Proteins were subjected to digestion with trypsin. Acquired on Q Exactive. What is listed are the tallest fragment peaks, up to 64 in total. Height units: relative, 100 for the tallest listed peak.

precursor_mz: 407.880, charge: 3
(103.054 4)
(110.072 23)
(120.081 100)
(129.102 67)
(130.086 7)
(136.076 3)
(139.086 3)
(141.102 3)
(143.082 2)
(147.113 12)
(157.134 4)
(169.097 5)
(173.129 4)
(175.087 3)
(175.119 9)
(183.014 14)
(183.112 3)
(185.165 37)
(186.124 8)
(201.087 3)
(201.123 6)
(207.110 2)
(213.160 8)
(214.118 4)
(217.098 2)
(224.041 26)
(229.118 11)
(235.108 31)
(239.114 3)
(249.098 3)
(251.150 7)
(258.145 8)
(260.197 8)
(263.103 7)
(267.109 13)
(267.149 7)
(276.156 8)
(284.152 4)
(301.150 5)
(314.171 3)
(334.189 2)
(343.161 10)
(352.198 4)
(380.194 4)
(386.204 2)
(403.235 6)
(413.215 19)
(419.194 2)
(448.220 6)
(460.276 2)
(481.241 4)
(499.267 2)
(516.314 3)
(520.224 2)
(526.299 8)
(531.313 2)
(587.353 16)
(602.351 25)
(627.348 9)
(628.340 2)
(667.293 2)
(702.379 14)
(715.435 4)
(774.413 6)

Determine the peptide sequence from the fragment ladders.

Taking the precursor at m/z 407.880 with its charge of 3+, we get a neutral mass of 1220.618 Da.

The y ions, taken from the C-terminus, build up from water plus a proton (19.018):
y1 147.113: +128.095 = K
y2 276.156: +129.043 = E
y3 413.215: +137.059 = H
y4 526.299: +113.084 = L/I
y5 627.348: +101.049 = T
y6 774.413: +147.065 = F
Final y -> MH+: 447.21 = a stretch of undetermined residues

b series read N-terminus first; origin at a proton (1.007):
b2 186.124: +185.117 = a gap that could be G + K
b3 301.150: +115.026 = D
b4 448.220: +147.070 = F

Partial sequence: <185.117>DFFTLHEK. L stands for leucine or isoleucine, which have the same mass.

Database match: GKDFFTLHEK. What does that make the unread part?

GK weighs 185.116, for the gap of 185.117.
The peptide's calculated mass is 1220.619 Da.

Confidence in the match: almost certain
Fragment annotation:
110.072: H immonium
120.081: F immonium
129.102: y1-H2O
130.086: y1-NH3
147.113: y1
169.097: b2-NH3
186.124: b2
207.110: y3++
258.145: y2-H2O
276.156: y2
301.150: b3
334.189: int TLH-H2O
352.198: int TLH
380.194: int LHE
413.215: y3
448.220: b4
481.241: int TLHE
499.267: int FTLH
526.299: y4
627.348: y5
774.413: y6